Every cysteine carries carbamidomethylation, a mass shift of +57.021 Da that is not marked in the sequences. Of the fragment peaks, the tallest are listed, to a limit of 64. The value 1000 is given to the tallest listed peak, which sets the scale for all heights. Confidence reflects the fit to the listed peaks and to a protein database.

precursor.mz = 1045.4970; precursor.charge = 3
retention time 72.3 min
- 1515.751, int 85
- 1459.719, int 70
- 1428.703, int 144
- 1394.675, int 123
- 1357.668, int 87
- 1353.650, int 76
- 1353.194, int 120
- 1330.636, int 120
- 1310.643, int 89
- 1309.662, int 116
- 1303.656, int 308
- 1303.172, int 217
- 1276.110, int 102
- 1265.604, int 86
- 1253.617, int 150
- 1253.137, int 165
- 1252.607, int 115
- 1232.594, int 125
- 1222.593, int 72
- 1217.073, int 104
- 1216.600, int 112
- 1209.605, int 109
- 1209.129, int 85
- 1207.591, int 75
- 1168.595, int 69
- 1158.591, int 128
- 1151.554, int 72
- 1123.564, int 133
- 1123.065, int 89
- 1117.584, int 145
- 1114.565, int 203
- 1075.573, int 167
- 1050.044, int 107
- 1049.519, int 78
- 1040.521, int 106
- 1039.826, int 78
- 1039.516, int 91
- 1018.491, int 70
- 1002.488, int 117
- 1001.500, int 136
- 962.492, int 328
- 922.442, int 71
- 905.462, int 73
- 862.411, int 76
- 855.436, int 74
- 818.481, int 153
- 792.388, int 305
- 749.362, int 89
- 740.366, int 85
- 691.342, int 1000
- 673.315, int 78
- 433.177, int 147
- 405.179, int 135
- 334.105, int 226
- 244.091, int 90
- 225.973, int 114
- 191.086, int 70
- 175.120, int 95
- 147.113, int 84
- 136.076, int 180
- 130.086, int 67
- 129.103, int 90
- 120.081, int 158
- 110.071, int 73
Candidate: GVFHGIENFINEASYM[+15.9949]SM[+15.9949]LGLTPGFQDK
How sure: 99%
Formula: C140H208N34O44S2 | Monoisotopic mass: 3133.4525 Da | Precursor error: +5.3 ppm | Neutral mass: 3133.469 Da
Fragment matches: 110.071 [H immonium], 120.081 [F immonium], 129.103 [a2], 130.086 [y1-17], 136.076 [Y immonium], 147.113 [y1], 244.091 [int(EN)], 405.179 [int(SM[+15.9949]LG)], 691.342 [y6], 740.366 [b7], 749.362 [b14-18^2], 792.388 [y7], 905.462 [y8], 962.492 [y9], 1001.500 [b9], 1039.826 [parent-17^3], 1075.573 [y10], 1114.565 [b10], 1222.593 [y11], 1309.662 [y12], 1357.668 [b12], 1428.703 [b13], 1515.751 [b14]

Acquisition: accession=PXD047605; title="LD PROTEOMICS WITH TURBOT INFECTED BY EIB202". Sample from Scophthalmus maximus. Sample conditions: material: liver lipid droplets; time: 48 hours post-injection; treatment: PBS injection (control). Digestion protease: trypsin. Mass spectrometer Q Exactive HF, fragmentation HCD.